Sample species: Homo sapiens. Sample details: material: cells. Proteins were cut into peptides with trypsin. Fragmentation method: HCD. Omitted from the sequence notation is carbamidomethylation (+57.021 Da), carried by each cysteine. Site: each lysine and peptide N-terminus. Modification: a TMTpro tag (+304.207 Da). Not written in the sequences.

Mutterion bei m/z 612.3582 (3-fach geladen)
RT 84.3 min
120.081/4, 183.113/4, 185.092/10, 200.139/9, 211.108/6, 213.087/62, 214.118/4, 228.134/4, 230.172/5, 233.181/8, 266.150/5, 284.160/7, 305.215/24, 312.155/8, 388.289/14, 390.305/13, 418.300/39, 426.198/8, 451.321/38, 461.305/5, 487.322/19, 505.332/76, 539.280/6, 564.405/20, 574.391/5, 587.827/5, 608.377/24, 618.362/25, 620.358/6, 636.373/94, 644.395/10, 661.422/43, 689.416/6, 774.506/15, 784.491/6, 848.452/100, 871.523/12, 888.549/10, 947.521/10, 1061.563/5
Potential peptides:
1. ISMPDVNLN(-nh3)LK, probability 75%
2. anything else, probability 25%
Assigned peaks:
120.081/4 [unknown], 183.113/4 [internal-LN(-nh3)-CO], 185.092/10 [internal-PD-CO], 200.139/9 [internal-NL-CO], 211.108/6 [internal-LN(-nh3)], 213.087/62 [internal-PD], 214.118/4 [internal-VN], 228.134/4 [internal-NL], 230.172/5 [unknown], 233.181/8 [unknown], 266.150/5 [unknown], 284.160/7 [unknown], 305.215/24 [intact tag], 312.155/8 [internal-PDV], 388.289/14 [unknown], 390.305/13 [a1], 418.300/39 [b1], 426.198/8 [internal-PDVN], 451.321/38 [y1], 461.305/5 [unknown], 487.322/19 [b2-H2O], 505.332/76 [b2], 539.280/6 [internal-PDVNL], 564.405/20 [y2], 574.391/5 [unknown], 587.827/5 [unknown], 608.377/24 [a3], 618.362/25 [b3-H2O], 620.358/6 [unknown], 636.373/94 [b3], 644.395/10 [y3-NH3], 661.422/43 [y3], 689.416/6 [unknown], 774.506/15 [y4], 784.491/6 [unknown], 848.452/100 [b5], 871.523/12 [y5-NH3], 888.549/10 [y5], 947.521/10 [b6], 1061.563/5 [b7]